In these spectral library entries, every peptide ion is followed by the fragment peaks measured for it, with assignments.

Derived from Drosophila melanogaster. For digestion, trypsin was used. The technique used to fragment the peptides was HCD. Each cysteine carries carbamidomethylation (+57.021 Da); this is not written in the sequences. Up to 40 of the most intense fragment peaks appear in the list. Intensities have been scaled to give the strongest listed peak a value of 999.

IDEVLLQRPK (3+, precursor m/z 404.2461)
{101.072, 181} = imm(Q)
{104.053, 191}
{110.072, 320}
{112.088, 152} = imm(R-NH3)
{120.081, 898}
{129.103, 494} = y1-H2O
{133.061, 154}
{136.076, 285}
{147.113, 332} = y1
{157.134, 152}
{158.093, 142}
{166.087, 237}
{175.120, 713}
{183.114, 201}
{183.150, 165}
{185.166, 329}
{186.124, 154}
{187.144, 180}
{201.124, 499} = a2
{213.160, 145}
{217.083, 361}
{217.138, 197}
{229.119, 338} = b2
{244.167, 187} = y2
{245.078, 999}
{288.204, 409}
{303.399, 433}
{344.146, 396} = int(DEV)
{375.201, 198}
{389.252, 597}
{400.268, 161} = y3
{482.311, 316}
{522.268, 434}
{528.328, 541} = y4
{530.269, 232}
{615.361, 195}
{641.412, 929} = y5
{643.353, 179}
{754.495, 749} = y6
{853.563, 179} = y7
How sure: 99%

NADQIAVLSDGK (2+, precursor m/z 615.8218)
{110.072, 100}
{120.082, 147}
{129.103, 192} = y1-H2O
{136.076, 128}
{141.066, 109}
{147.114, 94} = y1
{158.093, 410} = a2
{175.087, 150}
{175.120, 999}
{185.166, 477}
{186.088, 305} = b2
{204.135, 123} = y2
{210.970, 629}
{210.983, 104}
{210.991, 155}
{211.000, 123}
{213.161, 231}
{229.119, 422}
{244.094, 106}
{257.162, 385}
{303.398, 233}
{328.189, 156}
{342.204, 414}
{370.247, 275}
{385.258, 89}
{387.273, 674}
{406.194, 190} = y4
{429.174, 94} = b4
{441.272, 123}
{519.279, 274} = y5
{557.306, 271}
{598.360, 180}
{605.345, 134}
{618.349, 130} = y6
{689.386, 435} = y7
{706.394, 205}
{770.416, 287}
{802.474, 156} = y8
{821.419, 647}
{1045.558, 160} = y10
How sure: 99%

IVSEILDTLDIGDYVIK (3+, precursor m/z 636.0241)
{120.082, 201}
{129.103, 107} = y1-H2O
{133.086, 100}
{136.076, 259} = imm(Y)
{147.113, 262} = y1
{148.113, 127}
{185.166, 599} = a2
{187.145, 113} = int(TL-CO)
{201.124, 304} = int(LD-CO)
{210.014, 782}
{210.027, 932}
{213.160, 288} = b2
{215.140, 152} = int(TL)
{217.083, 284} = int(SE)
{227.176, 103} = int(IL)
{229.119, 235} = int(LD)
{260.198, 347} = y2
{303.401, 540}
{312.157, 152} = int(SEI-H2O)
{330.168, 411} = int(SEI)
{336.121, 210} = int(GDY)
{359.268, 98} = y3
{407.194, 102}
{411.226, 96} = b4-H2O
{425.242, 122}
{429.236, 283} = b4
{435.188, 183} = int(GDYV)
{443.251, 198} = int(SEIL)
{445.195, 107} = int(DTLD)
{522.330, 293} = y4
{540.267, 99}
{542.322, 336} = b5
{548.272, 92}
{558.279, 132}
{694.380, 999} = y6
{807.465, 348} = y7
{853.465, 128} = b8-H2O
{922.492, 690} = y8
{1251.650, 115} = y11
{1364.729, 104} = y12
How sure: 99%

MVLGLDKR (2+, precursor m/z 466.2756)
{101.072, 51}
{104.054, 223} = imm(M)
{110.072, 221}
{120.082, 122}
{129.066, 38}
{129.103, 239}
{130.087, 51}
{133.062, 107}
{136.076, 175}
{147.113, 79}
{157.134, 67}
{158.100, 261}
{171.113, 41} = int(LG)
{173.129, 73}
{175.120, 215} = y1
{185.129, 34}
{185.166, 51}
{199.181, 39}
{201.124, 36}
{203.122, 999} = a2
{210.743, 118}
{221.093, 121}
{231.117, 374} = b2
{246.145, 63}
{260.140, 55}
{266.070, 48}
{272.173, 46}
{275.209, 34}
{294.678, 41} = y5++
{303.215, 577} = y2
{351.220, 125} = y6++
{399.225, 40} = int(LGLD)
{418.242, 44} = y3
{531.326, 46} = y4
{584.416, 62}
{588.349, 474} = y5
{646.343, 81}
{679.381, 36}
{701.434, 883} = y6
{800.503, 118} = y7
How sure: 99%